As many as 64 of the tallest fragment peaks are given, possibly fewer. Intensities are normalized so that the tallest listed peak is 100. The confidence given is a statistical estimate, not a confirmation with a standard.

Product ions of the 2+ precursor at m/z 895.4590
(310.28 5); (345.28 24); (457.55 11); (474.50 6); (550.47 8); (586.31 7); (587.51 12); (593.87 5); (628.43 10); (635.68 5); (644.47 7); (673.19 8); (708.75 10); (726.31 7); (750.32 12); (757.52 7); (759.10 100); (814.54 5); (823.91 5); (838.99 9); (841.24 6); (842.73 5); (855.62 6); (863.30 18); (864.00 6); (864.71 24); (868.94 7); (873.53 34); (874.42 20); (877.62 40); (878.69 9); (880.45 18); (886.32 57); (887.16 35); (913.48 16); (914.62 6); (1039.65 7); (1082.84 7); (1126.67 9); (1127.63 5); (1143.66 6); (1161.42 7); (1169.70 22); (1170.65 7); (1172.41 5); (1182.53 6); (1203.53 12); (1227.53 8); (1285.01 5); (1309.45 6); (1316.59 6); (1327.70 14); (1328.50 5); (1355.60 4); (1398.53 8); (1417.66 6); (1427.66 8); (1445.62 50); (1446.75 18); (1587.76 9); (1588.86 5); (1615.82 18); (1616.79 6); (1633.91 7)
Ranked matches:
1) SGETAGTSGEGLRLEGLR (99%)
Formula: C72H124N24O29 | Intensity explained: 59% | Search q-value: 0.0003
Interpreted peaks: y3 (345.28), y4 (474.50), y10²⁺ (550.47), b7-H2O (586.31), y5 (587.51), y12²⁺ (644.47), b8-H2O or y13²⁺ (673.19), y14²⁺ (708.75), y6-NH3 (726.31), y15²⁺ (759.10), b10 (877.62), b10 M+1 (878.69), prec-H2O²⁺ (886.32), y8 (913.48), y8 M+1 (914.62), y11-NH3 (1169.70), y11-NH3 M+1 (1170.65), b13 (1203.53), b14 (1316.59), y13-NH3 (1327.70), y13-NH3 M+1 (1328.50), a15 (1417.66), b15-H2O (1427.66), b15 (1445.62), b15 M+1 (1446.75), a17 (1587.76), b17 (1615.82), b17 M+1 (1616.79)

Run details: The study's record names Acetobacterium wieringae and Anaerotignum neopropionicum DSM 3847. Sample conditions: strain: Acetobacterium wieringae strain JM + Anaerotignum neopropionicum DSM 3847; material: cell pellet; treatment: carbon monoxide with 20 mM acetate; medium: basal medium with 1 mM formate, 0.1 g/L yeast extract, 20 mM acetate, CO/N2/CO2 (50:30:20) headspace; time: day 4; extract: SDS lysate, in-gel trypsin digest; fraction: gel slice 1. Digestion was done with trypsin. Measured on LTQ Orbitrap (CID). Fragment masses are of low resolution, good to about 0.5 m/z.